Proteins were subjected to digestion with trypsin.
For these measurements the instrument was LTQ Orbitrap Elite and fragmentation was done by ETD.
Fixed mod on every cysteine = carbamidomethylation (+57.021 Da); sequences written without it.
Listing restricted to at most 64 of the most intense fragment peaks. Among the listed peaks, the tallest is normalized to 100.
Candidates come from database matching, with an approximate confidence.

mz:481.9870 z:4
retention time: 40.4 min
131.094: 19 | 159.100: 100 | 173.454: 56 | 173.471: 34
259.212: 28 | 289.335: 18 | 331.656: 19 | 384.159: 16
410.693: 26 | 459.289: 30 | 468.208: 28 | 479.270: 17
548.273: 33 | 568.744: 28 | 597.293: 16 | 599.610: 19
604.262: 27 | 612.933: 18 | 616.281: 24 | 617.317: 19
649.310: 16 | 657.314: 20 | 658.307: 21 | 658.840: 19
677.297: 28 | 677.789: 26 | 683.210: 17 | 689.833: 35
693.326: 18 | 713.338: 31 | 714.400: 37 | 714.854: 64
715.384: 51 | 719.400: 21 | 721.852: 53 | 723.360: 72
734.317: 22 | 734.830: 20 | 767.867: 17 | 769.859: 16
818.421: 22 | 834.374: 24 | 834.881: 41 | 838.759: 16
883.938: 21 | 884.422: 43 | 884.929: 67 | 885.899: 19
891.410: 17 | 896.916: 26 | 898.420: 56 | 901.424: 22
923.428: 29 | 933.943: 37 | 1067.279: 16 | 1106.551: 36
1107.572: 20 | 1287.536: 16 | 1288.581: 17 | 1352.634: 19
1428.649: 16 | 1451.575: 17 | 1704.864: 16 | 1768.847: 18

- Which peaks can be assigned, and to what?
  {"z1 +K": 131.09, "z4 +RTC": 548.27, "z5^2 +N": 331.66, "z7^2 +SA": 410.69, "z8^2 +D": 468.21, "z10^2 +SN": 568.74, "z11^2 +A": 604.26, "z12^2 +M[Oxidation]": 677.79, "z13^2 +L": 734.32, "z14^2 +A": 769.86, "z15^2 +E": 834.37, "c2 +KL": 259.21, "c4 +EA": 459.29, "c6 +LM[Oxidation]": 719.40, "c10": 1106.55, "c11^2 +S": 597.29, "c13^2 +AN": 689.83, "c15^2 +RT": 818.42, "c16^2 +C": 898.42, "z15^2 M+1": 834.88}

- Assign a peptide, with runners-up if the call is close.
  {"KLEALM[Oxidation]ASNDSANRTCK": 0.99}